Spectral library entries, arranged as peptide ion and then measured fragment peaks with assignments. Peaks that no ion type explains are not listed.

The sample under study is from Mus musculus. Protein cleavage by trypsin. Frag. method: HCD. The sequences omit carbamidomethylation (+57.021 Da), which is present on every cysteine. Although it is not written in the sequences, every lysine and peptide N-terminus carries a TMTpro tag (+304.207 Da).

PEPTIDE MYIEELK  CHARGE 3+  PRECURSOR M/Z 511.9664
136.076(8.8) (immonium Y)
215.139(3.9) (internal IE-CO)
225.123(1.6) (internal IE-H2O)
226.164(1.7) (y1(2+))
231.098(2.5) (internal EE-CO)
241.082(5.8) (internal EE-H2O)
243.134(4.5) (internal IE)
259.093(8.6) (internal EE)
282.706(5.0) (y2(2+))
305.214(6.3) (cleaved tag)
372.176(1.3) (internal IEE)
408.261(1.9) (a1)
436.255(20.2) (b1)
451.320(100.0) (y1)
564.405(32.2) (y2)
571.324(4.6) (a2)
599.319(62.6) (b2)
675.436(3.6) (y3-H2O)
684.408(4.4) (a3)
693.447(15.2) (y3)
712.403(40.9) (b3)
804.479(4.3) (y4-H2O)
813.451(1.9) (a4)
822.490(9.1) (y4)
841.446(34.2) (b4)
942.494(2.8) (a5)
970.488(31.7) (b5)
Confidence in the match: almost certain